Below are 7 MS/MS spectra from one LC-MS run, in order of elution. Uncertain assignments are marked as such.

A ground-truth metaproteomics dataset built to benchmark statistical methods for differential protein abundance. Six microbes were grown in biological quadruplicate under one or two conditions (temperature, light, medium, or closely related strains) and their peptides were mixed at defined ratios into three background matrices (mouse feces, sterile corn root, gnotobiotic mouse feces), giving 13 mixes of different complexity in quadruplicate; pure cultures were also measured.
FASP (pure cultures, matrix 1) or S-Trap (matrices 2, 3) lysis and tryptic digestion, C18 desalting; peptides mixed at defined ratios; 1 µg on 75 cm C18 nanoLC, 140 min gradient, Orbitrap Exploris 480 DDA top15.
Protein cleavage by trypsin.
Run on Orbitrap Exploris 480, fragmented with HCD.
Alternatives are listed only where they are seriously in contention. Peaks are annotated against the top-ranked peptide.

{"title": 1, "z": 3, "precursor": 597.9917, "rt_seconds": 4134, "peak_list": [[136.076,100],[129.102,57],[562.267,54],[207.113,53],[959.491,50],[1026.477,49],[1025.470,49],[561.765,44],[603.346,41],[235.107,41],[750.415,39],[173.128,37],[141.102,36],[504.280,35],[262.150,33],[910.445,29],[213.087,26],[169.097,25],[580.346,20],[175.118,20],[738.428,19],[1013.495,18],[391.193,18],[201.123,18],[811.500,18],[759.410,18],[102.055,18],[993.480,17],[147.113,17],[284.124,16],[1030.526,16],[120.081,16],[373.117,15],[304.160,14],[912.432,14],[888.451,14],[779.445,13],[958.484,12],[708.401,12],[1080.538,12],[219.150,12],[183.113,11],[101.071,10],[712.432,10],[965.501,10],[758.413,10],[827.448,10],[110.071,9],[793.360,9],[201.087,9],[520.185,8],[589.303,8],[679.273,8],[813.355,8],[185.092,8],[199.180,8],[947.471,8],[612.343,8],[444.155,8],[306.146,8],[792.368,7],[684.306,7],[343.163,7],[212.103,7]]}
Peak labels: y1 147.113, y5 580.346, y6 708.401, y7 779.445, y9 965.501, y10 1080.538, b6 712.432, b7 827.448, b9 1013.495, y1-H2O 129.102, Imm-Q 101.071, Imm-E 102.055, Imm-F 120.081
Proposed peptide: KLDEILN[Deamidated]GEAQGFTKK
How sure: low, 50%

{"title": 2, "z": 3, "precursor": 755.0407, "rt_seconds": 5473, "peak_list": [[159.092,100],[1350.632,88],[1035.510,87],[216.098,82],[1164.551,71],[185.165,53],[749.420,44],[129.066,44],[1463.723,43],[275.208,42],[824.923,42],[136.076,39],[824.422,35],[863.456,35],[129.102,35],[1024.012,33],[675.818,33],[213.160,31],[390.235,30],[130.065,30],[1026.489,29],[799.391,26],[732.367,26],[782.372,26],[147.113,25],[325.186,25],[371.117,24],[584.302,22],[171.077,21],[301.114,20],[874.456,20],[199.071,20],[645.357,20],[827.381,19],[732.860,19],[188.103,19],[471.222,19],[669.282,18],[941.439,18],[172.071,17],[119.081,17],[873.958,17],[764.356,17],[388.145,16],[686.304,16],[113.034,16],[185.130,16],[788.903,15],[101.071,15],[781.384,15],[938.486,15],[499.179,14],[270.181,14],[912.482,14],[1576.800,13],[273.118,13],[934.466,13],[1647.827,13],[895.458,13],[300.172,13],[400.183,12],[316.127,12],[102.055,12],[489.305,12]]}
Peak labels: y1 147.113, y2 275.208, y3 390.235, y4 489.305, y6 749.420, y7 863.456, y9 1035.510, y10 1164.551, y11 1350.632, y11^2+ 675.818, y12 1463.723, y12^2+ 732.367, y13 1576.800, y13^2+ 788.903, y14 1647.827, y14^2+ 824.422, y15^2+ 873.958, y18^2+ 1024.012, b2 216.098, b3 273.118, b4 388.145, b7 686.304, b8 799.391, b9 912.482, y1-H2O 129.102, b2-NH3 199.071, b4-NH3 371.117, b5-NH3 499.179, b7-NH3 669.282, b8-H2O 781.384, b8-NH3 782.372, b9-NH3 895.458, a2 188.103, int NG 172.071, int AI 185.130, int IW 300.172, int GDQ 301.114, int WE 316.127, int GDQV 400.183, Imm-Q 101.071, Imm-E 102.055, Imm-Y 136.076, Imm-W 159.092, y14^2+ M+1 824.923, y15^2+ M+1 874.456
Proposed peptide: TNGDQVAIIWEGDNPYVDKK picked at isotope +1
How sure: high, 99%

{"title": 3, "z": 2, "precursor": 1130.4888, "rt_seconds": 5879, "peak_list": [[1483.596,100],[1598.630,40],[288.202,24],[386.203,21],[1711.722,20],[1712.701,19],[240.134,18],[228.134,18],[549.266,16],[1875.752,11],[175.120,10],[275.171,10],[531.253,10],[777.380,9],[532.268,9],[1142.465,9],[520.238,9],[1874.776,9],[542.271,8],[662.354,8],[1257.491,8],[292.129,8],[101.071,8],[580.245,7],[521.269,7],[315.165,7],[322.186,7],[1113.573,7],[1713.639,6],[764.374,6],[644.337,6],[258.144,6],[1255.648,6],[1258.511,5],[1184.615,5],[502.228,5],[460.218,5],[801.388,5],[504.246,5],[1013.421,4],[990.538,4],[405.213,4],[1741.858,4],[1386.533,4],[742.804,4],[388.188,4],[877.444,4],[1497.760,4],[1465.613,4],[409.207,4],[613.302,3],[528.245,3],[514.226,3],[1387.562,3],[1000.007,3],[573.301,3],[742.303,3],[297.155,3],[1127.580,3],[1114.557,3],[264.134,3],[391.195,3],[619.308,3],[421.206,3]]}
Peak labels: y1 175.120, y2 322.186, y4 542.271, y5 613.302, y7 801.388, y9 1013.421, y10 1142.465, y11 1257.491, y12 1386.533, y13 1483.596, y13^2+ 742.303, y14 1598.630, y15 1711.722, y16 1874.776, b3 258.144, b4 386.203, b5 549.266, b6 662.354, b7 777.380, y13-H2O 1465.613, b3-H2O 240.134, b5-H2O 531.253, b6-H2O 644.337, a5 521.269, int VQ 228.134, int QY-CO 264.134, int QY 292.129, int SVQ-H2O 297.155, int SVQ 315.165, int VQY 391.195, int QYL 405.213, int QYLD 520.238, Imm-Q 101.071, y13^2+ M+1 742.804
Proposed peptide: ASVQYLDPEDED[Dehydrated]DSTAGYFR
How sure: low, 45%
Lower-ranked matches: ASVQYLDPEDEDD[Dehydrated]STAGYFR, low, 45%

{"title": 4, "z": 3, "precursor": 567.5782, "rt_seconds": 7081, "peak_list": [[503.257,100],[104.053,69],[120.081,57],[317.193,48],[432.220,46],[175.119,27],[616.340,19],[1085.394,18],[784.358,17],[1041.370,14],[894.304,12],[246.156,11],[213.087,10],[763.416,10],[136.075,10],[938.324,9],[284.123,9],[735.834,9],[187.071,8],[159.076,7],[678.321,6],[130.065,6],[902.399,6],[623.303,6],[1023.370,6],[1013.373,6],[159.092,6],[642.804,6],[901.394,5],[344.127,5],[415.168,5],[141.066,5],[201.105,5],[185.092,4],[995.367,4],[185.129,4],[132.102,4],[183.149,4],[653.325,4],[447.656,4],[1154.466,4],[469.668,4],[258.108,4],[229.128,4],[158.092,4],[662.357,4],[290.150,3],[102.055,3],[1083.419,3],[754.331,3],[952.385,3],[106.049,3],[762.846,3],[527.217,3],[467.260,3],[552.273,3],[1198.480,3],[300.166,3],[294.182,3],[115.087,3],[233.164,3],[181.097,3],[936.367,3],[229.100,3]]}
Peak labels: y1 175.119, y2 246.156, y3 317.193, y4 432.220, y5 503.257, y6 616.340, y7 763.416, y8 902.399, b2 229.100, b3 344.127, b4 415.168, b8 938.324, b9 1085.394, b10 1198.480, y1-NH3 158.092, y2-NH3 229.128, y3-NH3 300.166, a2 201.105, int DA-CO 159.076, int PD-CO 185.092, int IA 185.129, int DA 187.071, int PD 213.087, int ADA 258.108, int PDA 284.123, Imm-M 104.053, Imm-F 120.081, Imm-W 159.092
Proposed peptide: MPDAPTWDFIADAAR + an aluminium ion in place of three protons (+23.958 Da) (site open)
How sure: fairly high, 90%

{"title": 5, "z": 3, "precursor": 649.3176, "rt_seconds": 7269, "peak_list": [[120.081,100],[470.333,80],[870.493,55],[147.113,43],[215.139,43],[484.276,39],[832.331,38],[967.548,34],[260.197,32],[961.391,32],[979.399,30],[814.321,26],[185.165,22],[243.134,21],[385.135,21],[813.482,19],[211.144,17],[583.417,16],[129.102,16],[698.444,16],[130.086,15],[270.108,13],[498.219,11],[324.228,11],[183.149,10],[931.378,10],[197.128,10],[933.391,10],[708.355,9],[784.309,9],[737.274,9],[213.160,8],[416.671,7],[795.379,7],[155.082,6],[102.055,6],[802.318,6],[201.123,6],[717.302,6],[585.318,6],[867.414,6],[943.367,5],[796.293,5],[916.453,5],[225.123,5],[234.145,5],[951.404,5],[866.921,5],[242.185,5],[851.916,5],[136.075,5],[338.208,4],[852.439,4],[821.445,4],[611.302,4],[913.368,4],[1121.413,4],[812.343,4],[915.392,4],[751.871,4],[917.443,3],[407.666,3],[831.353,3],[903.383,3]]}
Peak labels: y1 147.113, y2 260.197, y4 470.333, y5 583.417, y6 698.444, y8 870.493, y9 967.548, y9^2+ 484.276, b2 243.134, b7 832.331, b8 979.399, y1-H2O 129.102, y1-NH3 130.086, y2-H2O 242.185, b2-H2O 225.123, b3-H2O 338.208, b7-H2O 814.321, b8-H2O 961.391, a1 102.055, a2 215.139, a8 951.404, int PG 155.082, int IP-CO 183.149, int LS 201.123, int IP 211.144, int PGD 270.108, int IPI 324.228, int PGDD 385.135, int PGDDI 498.219, Imm-F 120.081, Imm-Y 136.075
Proposed peptide: ELLSSYDFPGDDIPIIK, carrying an aluminium ion in place of three protons (+23.958 Da) at an undetermined site
How sure: fairly high, 90%

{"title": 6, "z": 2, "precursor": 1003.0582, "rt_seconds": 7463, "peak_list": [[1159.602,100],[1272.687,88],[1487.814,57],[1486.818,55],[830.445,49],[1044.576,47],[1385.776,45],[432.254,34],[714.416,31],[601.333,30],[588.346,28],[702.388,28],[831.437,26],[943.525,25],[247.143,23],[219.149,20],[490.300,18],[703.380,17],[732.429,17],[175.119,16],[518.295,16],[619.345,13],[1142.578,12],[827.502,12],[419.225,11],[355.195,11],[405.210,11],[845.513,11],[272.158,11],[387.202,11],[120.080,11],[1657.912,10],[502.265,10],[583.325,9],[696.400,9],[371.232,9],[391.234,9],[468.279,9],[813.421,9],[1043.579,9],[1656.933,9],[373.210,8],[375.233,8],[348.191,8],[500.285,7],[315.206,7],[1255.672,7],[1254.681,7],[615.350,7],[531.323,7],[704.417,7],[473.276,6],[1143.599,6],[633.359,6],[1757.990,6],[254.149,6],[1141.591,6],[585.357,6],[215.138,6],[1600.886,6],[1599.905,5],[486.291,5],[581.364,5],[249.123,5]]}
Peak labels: y1 175.119, y3 375.233, y4 432.254, y5 531.323, y6 588.346, y7 702.388, y8 830.445, y9 943.525, y10 1044.576, y11 1159.602, y12 1272.687, y13 1385.776, y14 1486.818, y15 1599.905, y16 1656.933, b2 247.143, b3 348.191, b4 405.210, b5 518.295, b6 619.345, b7 732.429, b8 845.513, y8-NH3 813.421, y11-H2O 1141.591, y11-NH3 1142.578, y12-H2O 1254.681, y12-NH3 1255.672, b4-H2O 387.202, b5-H2O 500.285, b6-H2O 601.333, b7-H2O 714.416, b8-H2O 827.502, b10-H2O 1043.579, a2 219.149, a5 490.300, int LT 215.138, int FT 249.123, int TGL-H2O 254.149, int TGL 272.158, int TGLT 373.210, int FTGL 419.225, Imm-F 120.080, y14 M+1 1487.814
Proposed peptide: VFTGLTLLDTIQNGVGSIR picked at isotope +1
How sure: high, 99%

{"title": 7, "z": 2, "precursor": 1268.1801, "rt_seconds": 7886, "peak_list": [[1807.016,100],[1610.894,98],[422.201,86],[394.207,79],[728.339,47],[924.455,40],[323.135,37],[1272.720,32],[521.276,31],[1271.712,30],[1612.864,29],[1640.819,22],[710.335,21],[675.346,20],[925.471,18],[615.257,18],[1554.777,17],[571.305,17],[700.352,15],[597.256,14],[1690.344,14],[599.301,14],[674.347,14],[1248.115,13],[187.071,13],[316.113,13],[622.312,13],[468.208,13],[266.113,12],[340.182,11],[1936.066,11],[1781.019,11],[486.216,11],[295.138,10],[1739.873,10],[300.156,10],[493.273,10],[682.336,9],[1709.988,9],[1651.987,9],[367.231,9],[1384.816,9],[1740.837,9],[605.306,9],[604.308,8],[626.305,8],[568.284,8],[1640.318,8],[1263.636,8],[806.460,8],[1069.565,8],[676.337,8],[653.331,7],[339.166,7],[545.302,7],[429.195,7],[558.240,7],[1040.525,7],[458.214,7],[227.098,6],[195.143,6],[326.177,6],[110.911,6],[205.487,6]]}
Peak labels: y12 1271.712, y13 1384.816, y15 1610.894, y16 1709.988, y17 1807.016, y18 1936.066, b5 486.216, b6 599.301, b7 728.339, b9 924.455, b12 1263.636, b4-H2O 339.166, b5-H2O 468.208, b7-H2O 710.335, a6 571.305, a7 700.352, int IGE 300.156, int GEE 316.113, int LEP 340.182, int IGEE 429.195, y12 M+1 1272.720
Proposed peptide: GIGEELEPVPELPAFAMVLANPLK picked at isotope +1
How sure: fairly high, 90%